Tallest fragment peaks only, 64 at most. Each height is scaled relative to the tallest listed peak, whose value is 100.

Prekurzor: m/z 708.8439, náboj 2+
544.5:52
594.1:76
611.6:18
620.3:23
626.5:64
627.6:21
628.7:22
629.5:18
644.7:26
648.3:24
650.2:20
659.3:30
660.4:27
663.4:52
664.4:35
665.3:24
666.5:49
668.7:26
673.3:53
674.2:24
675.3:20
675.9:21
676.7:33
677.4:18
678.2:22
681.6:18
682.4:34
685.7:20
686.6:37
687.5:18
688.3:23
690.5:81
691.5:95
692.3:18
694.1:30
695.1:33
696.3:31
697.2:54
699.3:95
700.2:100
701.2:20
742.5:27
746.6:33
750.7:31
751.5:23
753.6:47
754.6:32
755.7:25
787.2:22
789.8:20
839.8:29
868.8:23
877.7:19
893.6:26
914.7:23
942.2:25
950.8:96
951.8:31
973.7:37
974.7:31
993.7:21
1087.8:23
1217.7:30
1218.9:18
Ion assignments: 746.6 -> y7, 893.6 -> y8 +F, 544.5 -> y10^2 +HG, 594.1 -> y11^2 +V, 742.5 -> b7, 700.2 -> prec-H2O^2
Rank 1: TEVHGFAGDDQLK
Confidence in the match: near certain
Molecular formula: C61H93N17O22
Observed mass: 1415.673 Da
Order not fixed by the main ion series: T1-E2, H4-G5, G8-K13

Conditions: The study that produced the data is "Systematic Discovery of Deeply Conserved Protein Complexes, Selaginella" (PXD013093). Sample species: Selaginella moellendorffii. Conditions of this sample: run type: fraction series; material: green tissue; extract: native protein extract, size exclusion chromatography; fraction: SEC fraction 20. The sample was digested using trypsin. Instrument = Orbitrap Fusion Lumos. The fragment scans are low resolution (about ±0.5 m/z).